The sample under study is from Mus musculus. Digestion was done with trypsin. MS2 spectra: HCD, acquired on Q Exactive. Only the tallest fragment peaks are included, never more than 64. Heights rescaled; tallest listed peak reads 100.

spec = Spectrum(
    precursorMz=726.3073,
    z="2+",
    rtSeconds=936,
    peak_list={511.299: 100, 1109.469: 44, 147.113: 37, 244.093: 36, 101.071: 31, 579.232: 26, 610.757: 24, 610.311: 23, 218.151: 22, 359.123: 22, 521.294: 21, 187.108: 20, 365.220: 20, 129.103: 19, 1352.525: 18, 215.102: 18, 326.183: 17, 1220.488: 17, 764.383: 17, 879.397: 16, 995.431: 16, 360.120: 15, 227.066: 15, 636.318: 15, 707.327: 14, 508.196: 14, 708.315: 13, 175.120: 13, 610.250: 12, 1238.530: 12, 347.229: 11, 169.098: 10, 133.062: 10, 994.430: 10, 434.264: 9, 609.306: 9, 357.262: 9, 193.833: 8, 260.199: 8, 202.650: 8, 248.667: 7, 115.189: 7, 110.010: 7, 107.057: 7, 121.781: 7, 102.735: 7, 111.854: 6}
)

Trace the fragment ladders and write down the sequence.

The precursor, m/z 726.3073 with charge state 2+, has neutral mass 1450.600 Da.

Stepping through the y ions from the C-terminus, beginning from water plus a proton (19.018):
y1 147.113: +128.095 = K
y2 260.199: +113.086 = L/I
y3 347.229: +87.030 = S
y4 434.264: +87.035 = S
y5 521.294: +87.030 = S
y6 636.318: +115.024 = D
y7 764.383: +128.065 = Q
y8 879.397: +115.014 = D
y9 994.430: +115.033 = D
y10 1109.469: +115.039 = D
MH+ - last y ion: 342.14 = a stretch of undetermined residues

Sequence with mass gaps: (342.14 Da)DDDQDSSSLK. L is written for L/I.

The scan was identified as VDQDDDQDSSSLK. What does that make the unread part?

Gap 342.14 -> VDQ (342.154)
Calculated mass 1450.606 Da; observed 1450.600 Da.

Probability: 99%
Ions assigned: immonium Q 101.071; y1-H2O 129.103; y1 147.113; a2 187.108; b2 215.102; y2 260.199; y3 347.229; int. DQD 359.123; y4 434.264; y5 521.294; y11-H2O^2 610.250; y11-NH3^2 610.757; y6 636.318; y7 764.383; y8 879.397; y9 994.430; y10 1109.469; y11-NH3 1220.488; y12 1352.525